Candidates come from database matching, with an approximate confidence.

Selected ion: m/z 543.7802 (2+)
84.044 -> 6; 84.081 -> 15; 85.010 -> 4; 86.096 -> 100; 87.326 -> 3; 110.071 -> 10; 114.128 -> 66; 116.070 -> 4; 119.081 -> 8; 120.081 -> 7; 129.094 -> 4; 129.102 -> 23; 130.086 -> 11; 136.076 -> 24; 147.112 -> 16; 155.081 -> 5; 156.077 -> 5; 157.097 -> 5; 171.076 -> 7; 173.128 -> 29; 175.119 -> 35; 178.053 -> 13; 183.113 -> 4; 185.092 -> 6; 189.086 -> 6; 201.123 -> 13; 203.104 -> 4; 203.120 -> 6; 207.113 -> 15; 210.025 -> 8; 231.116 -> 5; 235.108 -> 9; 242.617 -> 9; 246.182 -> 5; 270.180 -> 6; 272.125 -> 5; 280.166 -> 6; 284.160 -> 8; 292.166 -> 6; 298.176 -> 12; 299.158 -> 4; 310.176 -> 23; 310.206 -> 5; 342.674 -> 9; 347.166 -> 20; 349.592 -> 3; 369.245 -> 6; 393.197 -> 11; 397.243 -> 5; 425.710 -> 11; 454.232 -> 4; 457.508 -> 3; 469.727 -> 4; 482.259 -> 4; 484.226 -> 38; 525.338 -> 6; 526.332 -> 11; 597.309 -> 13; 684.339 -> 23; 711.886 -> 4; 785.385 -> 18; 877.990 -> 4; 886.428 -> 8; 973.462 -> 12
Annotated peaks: 175.119 (y1), 347.166 (y3), 484.226 (y4), 597.309 (y5), 299.158 (y5^2), 684.339 (y6), 342.674 (y6^2), 785.385 (y7), 393.197 (y7^2), 886.428 (y8), 973.462 (y9), 201.123 (b2), 183.113 (b2-H2O), 284.160 (b3-H2O), 173.128 (a2), 171.076 (int ST-H2O), 185.092 (int TT-H2O), 189.086 (int ST), 203.104 (int TT), 86.096 (L/I immonium), 110.071 (H immonium)
Peptide: ISTTSIHGDR
How sure: confident, 99%
Mods: none
Theoretical neutral mass: 1085.5465 Da
Precursor error: -0.6 ppm
Intensity explained: 48%
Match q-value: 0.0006
From protein: ATP-dependent RNA helicase DDX4 (Ddx4, Q61496)
Protein's organism: Mus musculus
Residues the ladder does not order: G8-D9

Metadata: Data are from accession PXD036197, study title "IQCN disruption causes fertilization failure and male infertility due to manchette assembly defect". Derived from Mus musculus. Conditions of this sample: strain: C57BL/6J; material: testis; time: 8 weeks of age; extract: calmodulin immunoprecipitation eluate. Enzyme used for proteolysis: trypsin. MS/MS acquired on Q Exactive HF. Fragment peaks have been charge-reduced to 1+ wherever their charge could be determined.